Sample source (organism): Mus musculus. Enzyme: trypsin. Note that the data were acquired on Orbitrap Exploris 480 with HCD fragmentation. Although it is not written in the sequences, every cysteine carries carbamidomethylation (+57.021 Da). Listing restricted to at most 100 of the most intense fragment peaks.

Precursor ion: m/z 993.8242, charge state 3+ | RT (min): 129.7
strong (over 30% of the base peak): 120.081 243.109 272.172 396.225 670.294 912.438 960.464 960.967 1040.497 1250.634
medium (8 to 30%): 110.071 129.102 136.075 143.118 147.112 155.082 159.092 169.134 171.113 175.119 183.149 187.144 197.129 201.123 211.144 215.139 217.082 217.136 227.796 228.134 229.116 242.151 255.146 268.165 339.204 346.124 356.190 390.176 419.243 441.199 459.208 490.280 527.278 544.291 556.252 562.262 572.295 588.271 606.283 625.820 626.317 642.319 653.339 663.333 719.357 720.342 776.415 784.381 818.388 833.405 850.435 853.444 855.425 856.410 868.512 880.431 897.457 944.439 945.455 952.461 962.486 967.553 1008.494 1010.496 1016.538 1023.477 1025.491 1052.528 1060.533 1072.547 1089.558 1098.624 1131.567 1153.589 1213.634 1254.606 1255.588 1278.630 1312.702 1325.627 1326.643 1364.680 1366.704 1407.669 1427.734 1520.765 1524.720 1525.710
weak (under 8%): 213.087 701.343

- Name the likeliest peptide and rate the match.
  {"LTEDLFNQVPGIQCNPLQGAMYAFPR": "very strong, 99%"}

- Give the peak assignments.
  175.119 y1 +R | 272.172 y2 +P | 419.243 y3 +F | 490.280 y4 +A | 653.339 y5 +Y | 784.381 y6 +M | 855.425 y7 +A | 912.438 y8 +G | 1040.497 y9 +Q | 1153.589 y10 +L | 1250.634 y11 +P | 625.820 y11 2+ | 1364.680 y12 +N | 1524.720 y13 +C | 960.464 y17 2+ | 215.139 b2 +LT | 459.208 b4 +ED | 572.295 b5 +L | 719.357 b6 +F | 833.405 b7 +N | 1060.533 b9 +QV | 255.146 y2-NH3 | 1023.477 y9-NH3 | 197.129 b2-H2O | 441.199 b4-H2O | 701.343 b6-H2O | 944.439 b8-NH3 | 187.144 a2 | 143.118 int. GI-CO | 155.082 int. PG | 171.113 int. GI | 183.149 int. PL-CO | 201.123 int. DL-CO | 211.144 int. PL | 228.134 int. QV | 229.116 int. DL | 242.151 int. IQ | 243.109 int. NQ | 268.165 int. PGI | 339.204 int. PLQ | 346.124 int. TED | 390.176 int. FNQ | 396.225 int. PGIQ | 556.252 int. PGIQC | 670.294 int. PGIQCN | 120.081 immonium F | 136.075 immonium Y | 626.317 y11 2+ M+1 | 960.967 y17 2+ M+1

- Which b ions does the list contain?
  b2, b4, b5, b6, b7 and b9.

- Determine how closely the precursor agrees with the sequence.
  The theoretical m/z is 993.8212, which gives an error of +3.0 ppm.